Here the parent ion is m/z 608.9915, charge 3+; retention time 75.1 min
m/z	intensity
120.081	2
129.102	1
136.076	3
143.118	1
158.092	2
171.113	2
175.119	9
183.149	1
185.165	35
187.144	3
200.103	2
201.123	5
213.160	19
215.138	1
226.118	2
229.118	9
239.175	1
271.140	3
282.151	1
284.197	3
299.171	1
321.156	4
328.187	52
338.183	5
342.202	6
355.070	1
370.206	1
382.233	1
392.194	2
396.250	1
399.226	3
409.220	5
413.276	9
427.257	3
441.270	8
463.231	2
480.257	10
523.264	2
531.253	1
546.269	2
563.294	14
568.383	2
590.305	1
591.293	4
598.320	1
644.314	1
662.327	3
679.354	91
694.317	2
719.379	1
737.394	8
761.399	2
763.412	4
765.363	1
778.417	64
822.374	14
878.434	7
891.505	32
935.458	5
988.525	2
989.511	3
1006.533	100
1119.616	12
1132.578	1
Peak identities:
175.119 → y1 +R
338.183 → y2 +Y
563.294 → y4 +PQ
282.151 → y4^2
763.412 → y6 +SI
878.434 → y7 +D
215.138 → b2 +TL
737.394 → b7
158.092 → y1-NH3
321.156 → y2-NH3
546.269 → y4-NH3
719.379 → b7-H2O
523.264 → b10-NH3^2
187.144 → a2
136.076 → imm Y
What it could be:
* TLTLHGNPIDSIPQYR (prob. 90%)
Mods: none
Chemical formula: C81H129N23O25
Intensity explained: 11%
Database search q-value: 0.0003
Protein match: Leucine-rich repeat-containing protein 51 (g.16398, A0A1B6GS89)
Location: 143-158
Measured neutral mass: 1823.953 Da
Apparently also in the isolation window: VLDLVAQAAYR, 2+, precursor 609.85. Ions: b2 213.160, b3 328.187, y3 409.220, b4 441.270, y4 480.257, y6 679.354, y7 778.417, y8 891.505, y9 1006.533, y10 1119.616

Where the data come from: Digest: trypsin. Source instrument: Orbitrap Fusion Lumos.